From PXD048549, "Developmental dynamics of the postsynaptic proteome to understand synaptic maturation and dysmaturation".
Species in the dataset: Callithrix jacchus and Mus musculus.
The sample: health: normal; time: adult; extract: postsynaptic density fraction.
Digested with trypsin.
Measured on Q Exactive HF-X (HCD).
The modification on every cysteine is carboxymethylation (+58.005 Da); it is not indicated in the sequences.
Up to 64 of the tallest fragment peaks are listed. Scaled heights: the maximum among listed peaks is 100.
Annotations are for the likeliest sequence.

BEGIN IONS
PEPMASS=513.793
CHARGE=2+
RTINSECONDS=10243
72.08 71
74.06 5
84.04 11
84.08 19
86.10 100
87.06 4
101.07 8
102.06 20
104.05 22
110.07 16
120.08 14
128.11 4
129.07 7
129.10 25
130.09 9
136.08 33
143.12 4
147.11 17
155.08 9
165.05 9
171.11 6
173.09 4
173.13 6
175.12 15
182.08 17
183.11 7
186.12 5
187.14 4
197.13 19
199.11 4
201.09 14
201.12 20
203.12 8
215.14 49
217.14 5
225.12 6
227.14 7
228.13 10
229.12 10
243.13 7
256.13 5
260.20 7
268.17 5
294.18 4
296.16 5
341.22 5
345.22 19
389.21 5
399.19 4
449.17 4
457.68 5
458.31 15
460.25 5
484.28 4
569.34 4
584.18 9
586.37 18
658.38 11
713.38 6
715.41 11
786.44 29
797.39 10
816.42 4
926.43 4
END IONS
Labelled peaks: 86.10 is imm L/I, 72.08 is imm V, 129.10 is y1-18, 84.08 is imm K-17, 147.11 is y1, 658.38 is y6, 228.13 is a3, 130.09 is y1-17, 260.20 is y2, 171.11 is a2, 74.06 is a1, 268.17 is internal-PGL, 256.13 is b3, 399.19 is internal-PVSD, 199.11 is b2
What it could be:
* TPGLPVSDLK	0.99
Modified residues: none
Molecular formula: C46H79N11O15
Theoretical neutral mass: 1025.5757 Da
Explained intensity: 36%
Backbone bonds with an ion: 5 of 9
Protein: Myosin phosphatase Rho interacting protein (MPRIP, A0A5F4VTR4)
Residues: 644-653
Neutral mass: 1025.571 Da
Order not fixed by the main ion series: T1-P2, P5-D8
Looks chimeric with: EIAEQLGLR, 2+, precursor 514.79. Ions: 175.12 is y1, 243.13 is b2, 345.22 is y3, 458.31 is y4, 586.37 is y5, 715.41 is y6, 786.44 is y7